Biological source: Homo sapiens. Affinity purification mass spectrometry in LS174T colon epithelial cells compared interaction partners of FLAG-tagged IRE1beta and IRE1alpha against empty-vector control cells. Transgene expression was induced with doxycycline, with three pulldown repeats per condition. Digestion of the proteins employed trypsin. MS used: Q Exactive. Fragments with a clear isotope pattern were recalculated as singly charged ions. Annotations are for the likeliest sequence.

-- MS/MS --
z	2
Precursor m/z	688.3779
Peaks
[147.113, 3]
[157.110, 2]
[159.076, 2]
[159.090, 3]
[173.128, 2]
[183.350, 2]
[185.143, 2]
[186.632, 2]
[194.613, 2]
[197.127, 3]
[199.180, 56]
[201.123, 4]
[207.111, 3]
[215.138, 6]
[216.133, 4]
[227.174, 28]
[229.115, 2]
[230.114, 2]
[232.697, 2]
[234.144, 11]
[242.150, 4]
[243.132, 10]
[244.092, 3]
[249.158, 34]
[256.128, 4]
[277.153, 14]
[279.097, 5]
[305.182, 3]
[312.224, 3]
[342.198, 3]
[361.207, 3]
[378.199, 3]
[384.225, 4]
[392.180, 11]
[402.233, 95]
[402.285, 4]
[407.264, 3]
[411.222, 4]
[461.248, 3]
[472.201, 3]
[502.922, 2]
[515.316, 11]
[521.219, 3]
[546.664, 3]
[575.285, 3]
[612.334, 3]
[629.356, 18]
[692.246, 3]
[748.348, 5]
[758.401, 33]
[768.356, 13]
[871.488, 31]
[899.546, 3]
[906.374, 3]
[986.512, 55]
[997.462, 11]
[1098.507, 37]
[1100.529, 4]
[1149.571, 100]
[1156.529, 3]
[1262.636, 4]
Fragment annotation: y10+ (1149.571); y4+ (402.233); a2+ (199.180); y9+ (986.512); int(LY-CO) (249.158); y7+ (758.401); y8+ (871.488); b2+ (227.174); y6+ (629.356); int(LY) (277.153); y2+ (234.144); y5+ (515.316); int(LYD) (392.180); int(LE) (243.132); int(LE-CO) (215.138); int(YD) (279.097); int(PAS) (256.128); y4-H2O+ (384.225); int(DL-CO) (201.123); y2-H2O+ (216.133); y10++ (575.285); y1+ (147.113); int(DLEN) (472.201); int(EN) (244.092); y3+ (305.182); y6-NH3+ (612.334); int(YDLE) (521.219); int(DL) (229.115); int(AS) (159.076)
What it could be: {"LLYDLENLPASK": "99%"}
Modifications: none; Elemental formula: C63H102N14O20; Matched intensity: 80%; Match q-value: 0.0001; Protein match: Actin-related protein 2/3 complex subunit 2 (ARPC2, O15144); Species: Homo sapiens; Measured neutral mass: 1374.741 Da